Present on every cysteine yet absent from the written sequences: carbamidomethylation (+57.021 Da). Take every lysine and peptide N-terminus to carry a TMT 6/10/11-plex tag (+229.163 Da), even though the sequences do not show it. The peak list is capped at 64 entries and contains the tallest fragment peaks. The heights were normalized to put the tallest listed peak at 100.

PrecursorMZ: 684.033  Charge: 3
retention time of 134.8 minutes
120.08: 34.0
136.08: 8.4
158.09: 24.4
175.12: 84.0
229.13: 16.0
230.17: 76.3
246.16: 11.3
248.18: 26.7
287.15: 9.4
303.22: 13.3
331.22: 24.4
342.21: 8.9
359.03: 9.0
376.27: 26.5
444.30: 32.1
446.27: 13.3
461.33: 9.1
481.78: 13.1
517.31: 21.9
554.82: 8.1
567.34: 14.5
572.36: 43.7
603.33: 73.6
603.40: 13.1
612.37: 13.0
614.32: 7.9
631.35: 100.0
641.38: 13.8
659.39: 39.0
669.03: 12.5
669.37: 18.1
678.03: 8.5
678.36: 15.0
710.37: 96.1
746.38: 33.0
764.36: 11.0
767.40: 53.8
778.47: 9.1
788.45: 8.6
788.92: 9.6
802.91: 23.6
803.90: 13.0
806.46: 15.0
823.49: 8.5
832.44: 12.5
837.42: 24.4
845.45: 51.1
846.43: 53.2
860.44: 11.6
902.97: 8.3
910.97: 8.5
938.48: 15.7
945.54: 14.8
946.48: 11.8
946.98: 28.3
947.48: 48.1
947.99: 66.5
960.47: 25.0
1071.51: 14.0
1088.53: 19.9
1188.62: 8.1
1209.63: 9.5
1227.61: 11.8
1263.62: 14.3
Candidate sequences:
1) TLQSFRQDVDNASLAR	0.99
Chemical formula: C84[13C]4H145N26[15N]O29
Calculated monoisotopic mass: 2049.0806 Da
Bond coverage: 15 of 15
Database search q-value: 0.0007
Protein match: Vimentin (VIM, P08670)
Residues: 202-217
Species: Homo sapiens
Neutral mass: 2049.077 Da
Peptide ends: one end was not made by the enzyme
Order not fixed by the main ion series: none
Fragment annotation: 120.08 -> imm(F), 158.09 -> y1-NH3+, 175.12 -> y1+, 229.13 -> y2-NH3+, 230.17 -> cleaved tag, 246.16 -> y2+, 303.22 -> a1+, 331.22 -> b1+, 342.21 -> y3-NH3+, 444.30 -> b2+, 446.27 -> y4+, 481.78 -> b6++, 517.31 -> y5+, 572.36 -> b3+, 603.33 -> b8++, 614.32 -> y6-NH3+, 631.35 -> y6+, 641.38 -> b4-H2O+, 659.39 -> b4+, 678.03 -> precursor-H2O+++, 678.36 -> precursor-NH3+++, 710.37 -> b10++, 746.38 -> y7+, 767.40 -> b11++, 778.47 -> a5+, 788.45 -> b5-H2O+, 802.91 -> b12++, 803.90 -> y14++, 806.46 -> b5+, 837.42 -> b13-H2O++, 845.45 -> y8+, 846.43 -> b13++, 860.44 -> y15++, 902.97 -> b14++, 945.54 -> b6-NH3+, 960.47 -> y9+, 1071.51 -> y10-NH3+, 1088.53 -> y10+, 1188.62 -> b8-NH3+, 1227.61 -> y11-NH3+

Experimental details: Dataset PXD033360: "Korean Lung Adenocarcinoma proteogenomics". This one is from Homo sapiens. Sample details: material: lung tissue; clinical group: never-smoker lung adenocarcinoma without EGFR or ALK alteration; extract: tryptic peptides, high-pH reversed-phase fraction, global proteome; fraction: 19. Digestion of the proteins employed trypsin. MS2 spectra: HCD, acquired on Q Exactive.